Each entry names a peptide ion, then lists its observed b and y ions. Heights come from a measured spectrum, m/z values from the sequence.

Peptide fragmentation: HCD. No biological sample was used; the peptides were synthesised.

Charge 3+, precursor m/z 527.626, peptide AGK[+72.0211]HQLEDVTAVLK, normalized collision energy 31
(129.066; 31) (b2+)
(147.113; 100) (y1+)
(233.624; 5) (b4++)
(260.197; 53) (y2+)
(266.179; 1) (y5++)
(297.653; 2) (b5++)
(418.717; 11) (b7++)
(430.302; 26) (y4+)
(466.241; 17) (b4+)
(476.230; 55) (b8++)
(494.290; 13) (y9++)
(531.350; 57) (y5+)
(558.319; 2) (y10++)
(576.288; 36) (b10++)
(594.299; 38) (b5+)
(611.807; 9) (b11++)
(626.848; 19) (y11++)
(630.419; 30) (y6+)
(707.383; 76) (b6+)
(745.445; 55) (y7+)
(755.417; 33) (y13++)
(836.426; 13) (b7+)
(874.488; 30) (y8+)
(951.453; 35) (b8+)
(987.572; 12) (y9+)
(1050.521; 14) (b9+)
(1115.631; 5) (y10+)
(1151.569; 3) (b10+)

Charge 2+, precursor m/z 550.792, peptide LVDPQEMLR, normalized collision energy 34
(175.119; 11) (y1+)
(213.160; 14) (b2+)
(288.203; 3) (y2+)
(328.187; 6) (b3+)
(387.202; 22) (y6++)
(419.243; 5) (y3+)
(444.716; 3) (y7++)
(548.286; 12) (y4+)
(676.345; 11) (y5+)
(773.397; 100) (y6+)
(888.424; 40) (y7+)
(987.493; 5) (y8+)

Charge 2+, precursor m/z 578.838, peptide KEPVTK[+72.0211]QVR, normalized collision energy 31
(175.119; 38) (y1+)
(258.145; 13) (b2+)
(274.187; 5) (y2+)
(352.208; 1) (y5++)
(355.198; 7) (b3+)
(402.246; 1) (y3+)
(450.269; 74) (y7++)
(454.266; 8) (b4+)
(514.790; 1) (y8++)
(602.362; 5) (y4+)
(703.410; 33) (y5+)
(802.478; 8) (y6+)
(883.488; 1) (b7+)
(899.531; 100) (y7+)
(982.557; 1) (b8+)
(1028.573; 17) (y8+)

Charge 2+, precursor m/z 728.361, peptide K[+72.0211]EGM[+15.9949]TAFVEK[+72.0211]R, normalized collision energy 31
(175.119; 49) (y1+)
(318.139; 1) (b5++)
(330.166; 100) (b2+)
(375.235; 63) (y2+)
(387.187; 59) (b3+)
(411.229; 2) (y6++)
(504.278; 68) (y3+)
(534.223; 27) (b4+)
(535.271; 2) (y8++)
(563.782; 1) (y9++)
(603.346; 66) (y4+)
(635.271; 14) (b5+)
(641.305; 2) (b10++)
(706.308; 9) (b6+)
(750.414; 79) (y5+)
(821.452; 63) (y6+)
(922.499; 83) (y7+)
(952.444; 5) (b8+)
(1069.535; 8) (y8+)
(1126.556; 91) (y9+)
(1255.599; 26) (y10+)

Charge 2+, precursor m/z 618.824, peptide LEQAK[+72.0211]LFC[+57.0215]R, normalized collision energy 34
(175.119; 100) (y1+)
(243.134; 78) (b2+)
(371.193; 30) (b3+)
(442.230; 12) (b4+)
(866.455; 20) (y6+)